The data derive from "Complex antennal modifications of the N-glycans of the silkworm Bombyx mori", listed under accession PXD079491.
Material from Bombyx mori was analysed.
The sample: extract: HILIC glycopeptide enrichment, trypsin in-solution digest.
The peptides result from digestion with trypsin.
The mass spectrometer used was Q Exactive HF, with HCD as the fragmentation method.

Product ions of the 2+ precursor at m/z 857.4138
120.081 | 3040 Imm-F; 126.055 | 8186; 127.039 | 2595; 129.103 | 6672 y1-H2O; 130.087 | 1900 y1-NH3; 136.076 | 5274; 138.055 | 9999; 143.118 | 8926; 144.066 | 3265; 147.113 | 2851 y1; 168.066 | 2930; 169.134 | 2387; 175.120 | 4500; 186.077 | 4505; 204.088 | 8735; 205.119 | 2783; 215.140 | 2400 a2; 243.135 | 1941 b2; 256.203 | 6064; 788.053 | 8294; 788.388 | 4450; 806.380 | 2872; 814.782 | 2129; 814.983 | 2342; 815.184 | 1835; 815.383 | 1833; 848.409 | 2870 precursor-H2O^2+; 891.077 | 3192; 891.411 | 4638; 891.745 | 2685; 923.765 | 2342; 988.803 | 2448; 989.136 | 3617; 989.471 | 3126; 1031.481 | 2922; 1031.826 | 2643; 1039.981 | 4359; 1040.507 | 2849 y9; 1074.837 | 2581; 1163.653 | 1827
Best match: IEDTNTTQTSSEFLK
Conf.: 0.60
Other candidates: other, probability 0.40
Precursor neutral mass: 1712.813 Da